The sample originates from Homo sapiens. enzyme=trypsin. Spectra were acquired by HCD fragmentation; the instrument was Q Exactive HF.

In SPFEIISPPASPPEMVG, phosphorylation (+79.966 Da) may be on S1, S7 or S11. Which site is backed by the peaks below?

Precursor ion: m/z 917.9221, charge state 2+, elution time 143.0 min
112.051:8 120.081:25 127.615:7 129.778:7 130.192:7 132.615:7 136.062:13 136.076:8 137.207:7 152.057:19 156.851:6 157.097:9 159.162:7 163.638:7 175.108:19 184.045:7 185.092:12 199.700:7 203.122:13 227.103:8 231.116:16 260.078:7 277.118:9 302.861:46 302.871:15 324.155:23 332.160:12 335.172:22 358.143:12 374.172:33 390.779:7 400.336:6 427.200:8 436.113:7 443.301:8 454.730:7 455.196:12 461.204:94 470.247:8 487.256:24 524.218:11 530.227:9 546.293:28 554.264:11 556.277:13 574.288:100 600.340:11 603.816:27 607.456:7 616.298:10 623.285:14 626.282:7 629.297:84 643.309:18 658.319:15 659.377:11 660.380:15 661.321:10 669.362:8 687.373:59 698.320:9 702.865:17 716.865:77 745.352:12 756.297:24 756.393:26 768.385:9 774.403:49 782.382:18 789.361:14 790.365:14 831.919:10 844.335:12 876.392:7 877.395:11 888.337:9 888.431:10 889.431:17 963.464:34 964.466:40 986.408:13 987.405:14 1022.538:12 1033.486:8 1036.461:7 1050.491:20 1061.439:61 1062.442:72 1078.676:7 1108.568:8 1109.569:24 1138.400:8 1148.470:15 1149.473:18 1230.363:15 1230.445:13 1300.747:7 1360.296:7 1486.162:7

It is S11, and not S7, that fits b7 at 774.403 and y10 at 1061.439. Looking at b4 at 461.204, b5 at 574.288 and y10 at 1061.439, the match is with S11, not with S1. The modified site is S11, giving SPFEIISPPAS[Phospho]PPEMVG.

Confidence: 99%
What each peak is: {"175.108": "y2", "629.297": "y6", "1061.439": "y10", "1148.470": "y11", "185.092": "b2", "332.160": "b3", "461.204": "b4", "574.288": "b5", "687.373": "b6", "774.403": "b7", "698.320": "y7-H3PO4", "963.464": "y10-H3PO4", "1050.491": "y11-H3PO4", "556.277": "b5-H2O", "669.362": "b6-H2O", "756.393": "b7-H2O", "1108.568": "b11-H3PO4", "157.097": "a2", "546.293": "a5", "659.377": "a6", "324.155": "int. PPE", "358.143": "int. PEM", "374.172": "int. PFE", "455.196": "int. PPEM", "487.256": "int. PFEI", "554.264": "int. PPEMV", "600.340": "int. PFEII", "120.081": "immonium F", "964.466": "y10-H3PO4 M+1", "1062.442": "y10 M+1", "1149.473": "y11 M+1"}